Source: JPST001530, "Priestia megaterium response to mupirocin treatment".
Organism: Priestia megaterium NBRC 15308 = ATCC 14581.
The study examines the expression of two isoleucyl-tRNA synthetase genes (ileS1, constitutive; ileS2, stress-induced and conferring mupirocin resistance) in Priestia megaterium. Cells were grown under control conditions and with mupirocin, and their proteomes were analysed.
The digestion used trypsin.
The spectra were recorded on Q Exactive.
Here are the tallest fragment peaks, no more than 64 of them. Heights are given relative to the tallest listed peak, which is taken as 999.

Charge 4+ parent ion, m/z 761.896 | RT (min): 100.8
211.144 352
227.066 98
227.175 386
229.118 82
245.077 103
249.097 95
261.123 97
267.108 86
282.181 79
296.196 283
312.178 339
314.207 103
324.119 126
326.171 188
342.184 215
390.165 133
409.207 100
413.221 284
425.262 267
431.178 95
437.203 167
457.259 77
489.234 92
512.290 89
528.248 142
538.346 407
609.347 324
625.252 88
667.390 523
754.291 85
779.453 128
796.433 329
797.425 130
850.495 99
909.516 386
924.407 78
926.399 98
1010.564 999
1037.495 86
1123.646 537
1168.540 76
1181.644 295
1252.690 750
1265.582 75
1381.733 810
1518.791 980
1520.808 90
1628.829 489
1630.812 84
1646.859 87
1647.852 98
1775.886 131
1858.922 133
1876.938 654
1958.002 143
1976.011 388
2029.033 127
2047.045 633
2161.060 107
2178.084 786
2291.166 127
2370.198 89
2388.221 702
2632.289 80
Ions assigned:
* 312.178 = y2
* 425.262 = y3
* 538.346 = y4
* 667.390 = y5
* 796.433 = y6
* 909.516 = y7
* 1010.564 = y8
* 1123.646 = y9
* 1252.690 = y10
* 1381.733 = y11
* 1518.791 = y12
* 1646.859 = y13
* 1775.886 = y14
* 1876.938 = y15
* 1976.011 = y16
* 2047.045 = y17
* 2178.084 = y18
* 2291.166 = y19
* 2388.221 = y20
* 2632.289 = y22
* 227.175 = b2
* 314.207 = b3
* 1628.829 = y13-H2O
* 1858.922 = y15-H2O
* 1958.002 = y16-H2O
* 2029.033 = y17-H2O
* 2161.060 = y18-NH3
* 2370.198 = y20-H2O
* 296.196 = b3-H2O
* 211.144 = int. PI
* 227.066 = int. ED-H2O
* 229.118 = int. VE
* 245.077 = int. ED
* 249.097 = int. HE-H2O
* 267.108 = int. HE
* 326.171 = int. DPI
* 342.184 = int. PIM
* 413.221 = int. PIMA
* 431.178 = int. SVED
* 1647.852 = y13 13C
Leading candidate: IISVEDPIMAVTEQHEEITLEELLHR (99%)
Elemental formula: C133H218N34O45S
Calculated monoisotopic mass: 3043.5536 Da
Explained intensity: 83%
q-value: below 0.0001
Another precursor seems to contribute: GAEEAEVLATQGIPYEVVPGITSGIAAPAYAGIPVTHR (5+), giving y4 512.290, y5 609.347, y7 779.453, y8 850.495, y11 1181.644